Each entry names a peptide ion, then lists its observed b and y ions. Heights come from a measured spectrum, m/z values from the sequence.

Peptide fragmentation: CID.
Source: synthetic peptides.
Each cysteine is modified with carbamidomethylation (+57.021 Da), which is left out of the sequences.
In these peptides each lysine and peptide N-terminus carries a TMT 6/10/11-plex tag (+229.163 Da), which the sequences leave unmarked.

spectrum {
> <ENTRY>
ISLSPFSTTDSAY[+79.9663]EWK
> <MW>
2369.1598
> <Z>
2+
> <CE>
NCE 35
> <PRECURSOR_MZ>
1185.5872
n	m/z	height	assignment
1	343.254	7	b1
2	376.276	19	y1
3	430.286	15	b2
4	543.370	22	b3
5	562.355	22	y2
6	630.402	51	b4
7	654.789	15	y8^2
8	691.398	11	y3
9	705.313	2	y9^2
10	727.455	4	b5
11	748.829	3	y10^2
12	822.363	2	y11^2
13	870.890	11	y12^2
14	874.524	18	b6
15	914.406	3	y13^2
16	934.427	18	y4
17	961.556	16	b7
18	970.948	3	y14^2
19	1005.464	12	y5
20	1014.464	7	y15^2
21	1062.603	15	b8
22	1092.496	100	y6
23	1163.651	38	b9
24	1207.523	13	y7
25	1278.678	85	b10
26	1308.571	15	y8
27	1365.710	8	b11
28	1409.619	11	y9
29	1436.747	8	b12
30	1496.651	16	y10
31	1643.719	17	y11
32	1679.777	5	b13
33	1740.772	35	y12
34	1808.819	8	b14
35	1827.804	13	y13
36	1940.888	3	y14
37	1994.899	11	b15
}

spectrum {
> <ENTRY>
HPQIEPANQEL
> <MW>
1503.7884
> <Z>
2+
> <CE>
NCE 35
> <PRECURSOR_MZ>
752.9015
n	m/z	height	assignment
1	367.229	19	b1
2	389.203	2	y3
3	417.737	2	b5^2
4	466.264	2	b6^2
5	501.782	3	b7^2
6	503.246	3	y4
7	558.804	8	b8^2
8	592.340	8	b3
9	622.833	46	b9^2
10	671.336	58	y6
11	687.354	97	b10^2
12	705.424	25	b4
13	800.378	7	y7
14	834.467	100	b5
15	913.463	2	y8
16	931.520	2	b6
17	1002.557	13	b7
18	1116.600	11	b8
19	1138.574	15	y10
20	1244.658	2	b9
}

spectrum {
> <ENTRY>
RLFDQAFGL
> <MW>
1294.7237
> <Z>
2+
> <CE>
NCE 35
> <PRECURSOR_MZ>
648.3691
n	m/z	height	assignment
1	189.123	1	y2
2	336.192	8	y3
3	381.229	96	b4^2
4	386.271	7	b1
5	445.258	38	b5^2
6	480.777	54	b6^2
7	499.355	5	b2
8	535.287	20	y5
9	554.311	67	b7^2
10	582.822	57	b8^2
11	761.451	100	b4
12	889.509	8	b5
13	910.467	1	y8
14	960.546	27	b6
15	1107.615	7	b7
16	1164.636	4	b8
}

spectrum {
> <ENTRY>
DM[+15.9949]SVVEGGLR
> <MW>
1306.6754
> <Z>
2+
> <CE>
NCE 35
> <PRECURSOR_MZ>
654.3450
n	m/z	height	assignment
1	288.203	2	y2
2	345.224	26	y3
3	365.216	2	y7^2
4	402.246	100	y4
5	492.233	5	b2
6	531.289	5	y5
7	579.265	8	b3
8	630.357	8	y6
9	678.333	12	b4
10	729.425	8	y7
11	777.401	18	b5
12	816.457	11	y8
13	906.444	74	b6
14	963.493	27	y9
15	1020.487	12	b8
16	1133.571	17	b9
}

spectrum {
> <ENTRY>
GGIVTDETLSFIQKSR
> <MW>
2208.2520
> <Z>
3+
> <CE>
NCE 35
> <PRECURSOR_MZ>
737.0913
n	m/z	height	assignment
1	262.151	3	y2
2	287.192	1	b1
3	344.213	4	b2
4	374.237	3	y4^2
5	430.779	6	y5^2
6	457.297	7	b3
7	504.314	6	y6^2
8	547.830	6	y7^2
9	556.366	14	b4
10	604.372	20	y8^2
11	619.409	16	y3
12	654.896	37	y9^2
13	657.413	16	b5
14	719.417	100	y10^2
15	747.467	16	y4
16	772.440	60	b6
17	776.930	29	y11^2
18	827.454	26	y12^2
19	860.552	13	y5
20	876.988	10	y13^2
21	901.483	24	b7
22	933.530	4	y14^2
23	962.041	3	y15^2
24	974.561	16	b14^2
25	1002.531	19	b8
26	1007.620	10	y6
27	1018.077	37	b15^2
28	1094.652	13	y7
29	1115.615	4	b9
30	1202.647	9	b10
31	1207.736	3	y8
32	1308.784	1	y9
33	1349.715	3	b11
34	1437.826	1	y10
35	1653.901	1	y12
}

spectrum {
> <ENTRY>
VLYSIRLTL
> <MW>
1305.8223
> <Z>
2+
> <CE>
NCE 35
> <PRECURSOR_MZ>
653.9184
n	m/z	height	assignment
1	233.150	3	y2
2	329.239	52	b1
3	442.323	35	b2
4	481.305	87	b6^2
5	502.335	6	y4
6	537.847	13	b7^2
7	588.371	32	b8^2
8	605.386	32	b3
9	615.419	10	y5
10	692.418	35	b4
11	702.451	23	y6
12	805.502	19	b5
13	865.514	61	y7
14	978.598	100	y8
}

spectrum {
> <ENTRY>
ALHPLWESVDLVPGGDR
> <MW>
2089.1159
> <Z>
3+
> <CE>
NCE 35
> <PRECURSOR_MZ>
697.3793
n	m/z	height	assignment
1	414.714	10	y8^2
2	507.764	2	y10^2
3	631.858	18	b9^2
4	648.403	2	b4
5	665.325	6	y12^2
6	713.394	34	y7
7	745.914	100	b11^2
8	761.487	26	b5
9	770.394	14	y14^2
10	795.448	76	b12^2
11	828.421	80	y8
12	927.489	20	y9
13	947.566	4	b6
14	958.509	8	b16^2
15	1014.521	34	y10
16	1143.564	16	y11
17	1329.643	18	y12
}